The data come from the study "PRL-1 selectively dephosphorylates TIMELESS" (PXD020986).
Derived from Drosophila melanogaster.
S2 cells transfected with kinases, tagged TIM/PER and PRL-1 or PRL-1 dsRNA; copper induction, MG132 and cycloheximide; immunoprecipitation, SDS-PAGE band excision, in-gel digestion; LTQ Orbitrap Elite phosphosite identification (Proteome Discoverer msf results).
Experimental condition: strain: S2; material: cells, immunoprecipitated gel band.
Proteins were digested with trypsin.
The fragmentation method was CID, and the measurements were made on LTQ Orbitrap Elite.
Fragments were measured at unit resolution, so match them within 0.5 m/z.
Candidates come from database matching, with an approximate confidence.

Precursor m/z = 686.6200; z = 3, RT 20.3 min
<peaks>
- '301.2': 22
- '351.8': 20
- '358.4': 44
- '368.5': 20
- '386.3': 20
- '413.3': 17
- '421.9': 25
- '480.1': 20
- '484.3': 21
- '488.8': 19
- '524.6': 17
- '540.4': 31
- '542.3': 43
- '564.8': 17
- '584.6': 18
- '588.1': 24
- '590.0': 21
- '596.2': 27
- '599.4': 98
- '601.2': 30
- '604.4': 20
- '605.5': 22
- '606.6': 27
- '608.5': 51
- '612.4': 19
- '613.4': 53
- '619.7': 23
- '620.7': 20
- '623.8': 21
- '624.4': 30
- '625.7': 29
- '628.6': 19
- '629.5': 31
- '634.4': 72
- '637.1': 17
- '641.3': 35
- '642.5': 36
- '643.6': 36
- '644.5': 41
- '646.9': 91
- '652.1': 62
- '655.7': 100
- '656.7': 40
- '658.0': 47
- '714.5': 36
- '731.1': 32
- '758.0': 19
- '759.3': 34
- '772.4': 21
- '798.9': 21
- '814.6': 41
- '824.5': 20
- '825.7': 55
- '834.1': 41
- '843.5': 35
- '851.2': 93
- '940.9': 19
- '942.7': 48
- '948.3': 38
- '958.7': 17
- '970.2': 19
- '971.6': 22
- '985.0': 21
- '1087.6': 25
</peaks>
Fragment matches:
ion	m/z
y3	358.4
b7^2	421.9
y9^2	480.1
y5	542.3
y6	599.4
b10^2	608.5
b5	613.4
y7	714.5
b7-H2O	824.5
y8	843.5
b15^2	851.2
b8	971.6
y10	1087.6
Assignment: (+57.02)-KPSENNDEEDEDGPSPNK [35%]; else KPSE(+57.02)NNDEEDEDGPSPNK [10%]; else KPSENNDE(+57.02)EDEDGPSPNK [10%]; else K(+57.02)PSENNDEEDEDGPSPNK [5%]; else something unlisted [40%]